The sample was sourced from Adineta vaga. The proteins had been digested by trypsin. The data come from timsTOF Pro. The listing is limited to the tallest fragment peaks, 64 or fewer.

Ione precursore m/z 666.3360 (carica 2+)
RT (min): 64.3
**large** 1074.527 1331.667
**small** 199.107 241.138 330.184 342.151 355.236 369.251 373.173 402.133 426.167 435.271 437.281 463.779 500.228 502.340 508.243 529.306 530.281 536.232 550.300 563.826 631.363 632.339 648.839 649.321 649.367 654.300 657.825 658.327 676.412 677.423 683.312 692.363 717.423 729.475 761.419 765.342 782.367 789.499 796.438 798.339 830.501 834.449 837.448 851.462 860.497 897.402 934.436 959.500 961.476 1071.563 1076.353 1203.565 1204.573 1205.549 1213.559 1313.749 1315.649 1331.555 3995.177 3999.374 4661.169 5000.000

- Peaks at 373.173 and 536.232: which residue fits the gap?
  Subtraction gives 163.059, which matches the residue mass of tyrosine (Y) (163.063).

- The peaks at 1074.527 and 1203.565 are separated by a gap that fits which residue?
  That is a gap of 129.038, so it matches glutamate (E) (residue mass 129.043).

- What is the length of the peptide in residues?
  10 residues.

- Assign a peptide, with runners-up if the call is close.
    KEDYFVDFLR (99%)

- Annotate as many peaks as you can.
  {"b5 2+": 342.15, "b3": 373.17, "int(DYF)": 426.17, "y3": 435.27, "a4": 508.24, "b4": 536.23, "y4": 550.30, "y5-H2O": 631.36, "y5-NH3": 632.34, "y5": 649.37, "prec-NH3 2+": 657.83, "prec-NH3 2+ iso1": 658.33, "b5": 683.31, "b6-NH3": 765.34, "b6": 782.37, "y6": 796.44, "b7": 897.40, "y7": 959.50, "y8": 1074.53, "y9": 1203.57, "prec": 1331.67}

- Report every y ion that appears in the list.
  y3, y4, y5, y6, y7, y8 and y9.

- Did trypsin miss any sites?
  After K1; 1 in total.

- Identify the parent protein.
  AAA+ ATPase domain-containing protein (OKA104_LOCUS8784, A0A814HQC6, Adineta steineri), residues 2983 to 2992 (shared; other genes: 5).